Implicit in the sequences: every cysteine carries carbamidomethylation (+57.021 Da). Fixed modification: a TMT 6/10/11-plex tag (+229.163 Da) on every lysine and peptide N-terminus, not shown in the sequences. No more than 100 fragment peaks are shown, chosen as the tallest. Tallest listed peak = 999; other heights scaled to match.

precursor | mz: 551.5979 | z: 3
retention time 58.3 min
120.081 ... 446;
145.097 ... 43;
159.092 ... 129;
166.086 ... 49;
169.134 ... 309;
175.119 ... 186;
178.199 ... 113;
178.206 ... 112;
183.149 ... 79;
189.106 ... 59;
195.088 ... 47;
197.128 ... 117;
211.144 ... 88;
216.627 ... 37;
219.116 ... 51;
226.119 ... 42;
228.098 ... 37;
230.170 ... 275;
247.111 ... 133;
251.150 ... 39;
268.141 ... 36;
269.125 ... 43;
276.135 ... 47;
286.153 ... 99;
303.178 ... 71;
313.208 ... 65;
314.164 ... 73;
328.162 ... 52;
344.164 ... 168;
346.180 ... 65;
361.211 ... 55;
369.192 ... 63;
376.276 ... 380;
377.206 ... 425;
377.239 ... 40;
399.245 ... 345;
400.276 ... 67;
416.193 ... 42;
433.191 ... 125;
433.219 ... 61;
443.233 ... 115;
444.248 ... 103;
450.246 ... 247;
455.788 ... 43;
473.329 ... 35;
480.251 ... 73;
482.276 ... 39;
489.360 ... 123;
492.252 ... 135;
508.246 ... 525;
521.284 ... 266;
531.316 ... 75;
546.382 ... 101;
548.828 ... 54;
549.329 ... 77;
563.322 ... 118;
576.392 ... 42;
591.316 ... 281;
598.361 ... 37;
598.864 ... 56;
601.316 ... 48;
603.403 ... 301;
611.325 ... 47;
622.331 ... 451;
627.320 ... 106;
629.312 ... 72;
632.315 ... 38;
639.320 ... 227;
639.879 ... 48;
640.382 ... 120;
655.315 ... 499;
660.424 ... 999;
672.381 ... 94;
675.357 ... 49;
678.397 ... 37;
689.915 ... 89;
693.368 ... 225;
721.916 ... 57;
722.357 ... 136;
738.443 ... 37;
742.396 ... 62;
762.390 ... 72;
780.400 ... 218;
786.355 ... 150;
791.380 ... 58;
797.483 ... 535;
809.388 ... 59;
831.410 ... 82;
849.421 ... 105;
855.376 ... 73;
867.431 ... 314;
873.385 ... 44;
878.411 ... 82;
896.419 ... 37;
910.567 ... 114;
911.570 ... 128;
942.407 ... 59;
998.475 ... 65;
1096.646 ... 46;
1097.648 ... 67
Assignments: 175.119 y(1)+ +R, 303.178 y(2)+ +Q, 450.246 y(3)+ +F, 521.284 y(4)+ +A, 622.331 y(5)+ +T, 693.368 y(6)+ +A, 780.400 y(7)+ +S, 867.431 y(8)+ +S, 998.475 y(9)+ +M, 377.206 b(1)+ +M[+15.9949], 508.246 b(2)+ +M, 655.315 b(3)+ +F, 786.355 b(4)+ +M, 873.385 b(5)+ +S, 286.153 y(2)-NH3+, 433.219 y(3)-NH3+, 675.357 y(6)-H2O+, 762.390 y(7)-H2O+, 849.421 y(8)-H2O+, 444.248 b(2)-CH4SO+, 591.316 b(3)-CH4SO+, 722.357 b(4)-CH4SO+, 809.388 b(5)-CH4SO+, 855.376 b(5)-H2O+, 896.419 b(6)-CH4SO+, 942.407 b(6)-H2O+, 480.251 a(2)+, 627.320 a(3)+, 120.081 immonium F, 230.170 cleaved tag
Proposed peptides:
1. M[+15.9949]MFMSSATAFQR - leaning, 80%
2. MM[+15.9949]FMSSATAFQR - doubtful, 15%
Observed mass: 1651.772 Da

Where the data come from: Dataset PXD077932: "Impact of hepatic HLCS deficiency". The analysed material came from Mus musculus. Sample details: run type: fraction series; material: liver; genotype: Hlcs floxed; time: 24 h fasted; tmt mix: eGFP-injected control and iCre-injected Hlcs liver knockout; fraction: 11. The proteins underwent trypsin digestion. Instrument: Orbitrap Fusion Lumos; fragmentation: HCD.